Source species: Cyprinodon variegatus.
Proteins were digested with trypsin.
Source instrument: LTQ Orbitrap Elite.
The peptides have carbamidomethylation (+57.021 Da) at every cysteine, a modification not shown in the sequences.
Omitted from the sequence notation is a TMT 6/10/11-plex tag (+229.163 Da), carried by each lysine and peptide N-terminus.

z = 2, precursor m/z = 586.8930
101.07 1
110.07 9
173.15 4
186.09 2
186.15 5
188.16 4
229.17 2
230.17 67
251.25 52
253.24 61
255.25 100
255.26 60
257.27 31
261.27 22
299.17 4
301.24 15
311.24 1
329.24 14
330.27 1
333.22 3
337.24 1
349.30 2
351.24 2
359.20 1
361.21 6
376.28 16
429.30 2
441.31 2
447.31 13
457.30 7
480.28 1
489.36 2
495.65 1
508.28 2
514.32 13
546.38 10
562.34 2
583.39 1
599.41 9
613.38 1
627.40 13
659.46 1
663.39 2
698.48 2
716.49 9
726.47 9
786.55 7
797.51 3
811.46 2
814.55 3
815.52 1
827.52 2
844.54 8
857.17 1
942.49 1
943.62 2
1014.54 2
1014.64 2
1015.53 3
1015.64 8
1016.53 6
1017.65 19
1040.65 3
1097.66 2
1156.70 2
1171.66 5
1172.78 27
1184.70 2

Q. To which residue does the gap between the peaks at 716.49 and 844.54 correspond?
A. Peak-to-peak difference 128.05; matches glutamine (Q), residue mass 128.06.

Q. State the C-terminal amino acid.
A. K = lysine.

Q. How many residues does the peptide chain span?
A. It has 7 residues.

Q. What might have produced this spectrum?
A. VQGIVAK
Estimated confidence: 0.99

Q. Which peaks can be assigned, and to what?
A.
cleaved tag	230.17
prec	1172.78
y1	376.28
a1	301.24
b1	329.24
y2	447.31
b4	627.40
b3	514.32
y3	546.38
b5	726.47
a4	599.41
y5	716.49
y6	844.54
b2	457.30
b6	797.51
y6-NH3	827.52
a5	698.48
a2	429.30
y4	659.46
immonium Q	101.07
Another precursor seems to contribute: KNIPEGSHQYELLK (4+), giving y2 489.36, b3 814.55, b5 1040.65, b6 1097.66, b7 1184.70